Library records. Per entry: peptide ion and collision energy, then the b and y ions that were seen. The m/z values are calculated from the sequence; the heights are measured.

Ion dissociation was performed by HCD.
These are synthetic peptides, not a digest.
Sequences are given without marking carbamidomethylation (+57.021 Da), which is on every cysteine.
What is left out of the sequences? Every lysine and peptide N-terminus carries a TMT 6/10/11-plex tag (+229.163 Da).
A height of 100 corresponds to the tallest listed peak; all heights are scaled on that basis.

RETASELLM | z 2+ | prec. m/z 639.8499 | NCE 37
150.058,14 [y1] 263.142,9 [y2] 344.203,1 [b4++] 386.271,3 [b1] 387.719,8 [b5++] 452.240,100 [b6++] 508.782,46 [b7++] 515.314,3 [b2]
565.324,10 [b8++] 616.362,2 [b3] 687.399,2 [b4] 774.431,7 [b5] 903.473,80 [b6] 1016.557,27 [b7] 1129.641,2 [b8]

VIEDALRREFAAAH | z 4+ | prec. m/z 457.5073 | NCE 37
156.077,100 [y1] 227.114,11 [y2] 298.151,6 [y3] 329.239,37 [b1] 357.533,1 [y9+++] 369.188,6 [y4] 381.212,53 [y10+++] 394.910,5 [b8+++]
401.204,1 [y7++] 419.555,10 [y11+++] 437.924,9 [b9+++] 442.323,28 [b2] 486.947,6 [b10+++] 500.264,3 [y13+++] 510.626,18 [b11+++] 513.811,1 [b7++]
516.257,3 [y5] 534.305,47 [b12+++] 557.984,26 [b13+++] 571.365,20 [b3] 628.828,1 [y11++] 686.392,53 [b4] 693.350,4 [y12++] 729.917,1 [b10++]
749.892,10 [y13++] 757.429,11 [b5] 765.435,5 [b11++] 800.954,6 [b12++] 870.513,3 [b6]

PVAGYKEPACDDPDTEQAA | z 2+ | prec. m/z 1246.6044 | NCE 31
426.291,6 [b2] 497.328,5 [b3] 554.350,4 [b4] 686.405,5 [b9++] 731.321,5 [y7] 766.421,5 [b10++] 823.934,24 [b11++] 881.448,100 [b12++]
987.488,27 [b14++] 1038.011,6 [b15++] 1074.671,6 [b6] 1102.533,14 [b16++] 1166.562,17 [b17++] 1202.081,9 [b18++] 1203.714,16 [b7]